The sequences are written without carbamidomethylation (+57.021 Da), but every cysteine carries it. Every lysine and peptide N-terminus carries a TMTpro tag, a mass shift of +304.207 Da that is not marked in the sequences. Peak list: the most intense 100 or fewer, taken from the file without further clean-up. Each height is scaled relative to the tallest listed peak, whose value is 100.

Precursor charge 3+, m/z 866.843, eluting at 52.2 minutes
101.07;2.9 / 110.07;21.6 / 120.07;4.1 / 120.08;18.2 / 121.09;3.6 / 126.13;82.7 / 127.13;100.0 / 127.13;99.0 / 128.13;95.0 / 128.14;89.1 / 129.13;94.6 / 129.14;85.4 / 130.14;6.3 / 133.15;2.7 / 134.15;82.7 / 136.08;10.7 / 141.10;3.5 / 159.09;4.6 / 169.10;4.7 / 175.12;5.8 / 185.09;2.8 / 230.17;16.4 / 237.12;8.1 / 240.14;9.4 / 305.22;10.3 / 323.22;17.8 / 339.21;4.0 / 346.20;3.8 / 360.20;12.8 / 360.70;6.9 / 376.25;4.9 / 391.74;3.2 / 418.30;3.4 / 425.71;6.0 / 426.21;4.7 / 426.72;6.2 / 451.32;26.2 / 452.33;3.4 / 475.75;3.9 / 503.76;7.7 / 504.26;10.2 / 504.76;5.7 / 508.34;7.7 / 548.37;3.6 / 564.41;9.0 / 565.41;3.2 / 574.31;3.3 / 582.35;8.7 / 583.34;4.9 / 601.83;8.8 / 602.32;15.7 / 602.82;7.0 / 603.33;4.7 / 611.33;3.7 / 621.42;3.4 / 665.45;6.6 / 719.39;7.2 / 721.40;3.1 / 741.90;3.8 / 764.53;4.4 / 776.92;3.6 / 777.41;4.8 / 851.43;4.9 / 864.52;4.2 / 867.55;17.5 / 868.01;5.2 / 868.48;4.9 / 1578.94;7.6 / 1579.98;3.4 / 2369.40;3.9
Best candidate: NYHMVGLTYPAAVIVTLK (probable)
Modified residues: only the fixed ones
Molecular formula: C109[13C]14H198N24[15N]4O30S
Bond coverage: 7 of 17
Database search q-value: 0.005
Protein's organism: Mus musculus
Peaks accounted for: 127.13 is reporter | 127.13 is reporter | 128.13 is reporter | 129.13 is reporter | 128.14 is reporter | 129.14 is reporter | 134.15 is reporter | 126.13 is reporter | 451.32 is y1 | 110.07 is Imm-H | 602.32 is b8-NH3^2 | 360.20 is b3^2 | 136.08 is Imm-Y | 305.22 is tag ion | 240.14 is PAA internal | 564.41 is y2 | 601.83 is b8-H2O^2 | 503.76 is b6^2 | 719.39 is b3 | 602.82 is b8-NH3^2 iso1 | 360.70 is b3^2 iso1 | 665.45 is y3 | 130.14 is reporter | 425.71 is b4^2 | 426.21 is b4^2 iso1 | 764.53 is y4 | 339.21 is PAAV internal | 452.33 is y1 iso1 | 565.41 is y2 iso1 | 133.15 is reporter

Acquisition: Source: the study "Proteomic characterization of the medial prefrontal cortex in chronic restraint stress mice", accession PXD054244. Species: Mus musculus. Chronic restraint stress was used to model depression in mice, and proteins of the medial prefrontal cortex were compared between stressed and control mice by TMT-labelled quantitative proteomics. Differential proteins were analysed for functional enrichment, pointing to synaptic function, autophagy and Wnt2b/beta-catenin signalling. Sample conditions: material: medial prefrontal cortex. The digestion used trypsin. Which instrument? Orbitrap Fusion Lumos.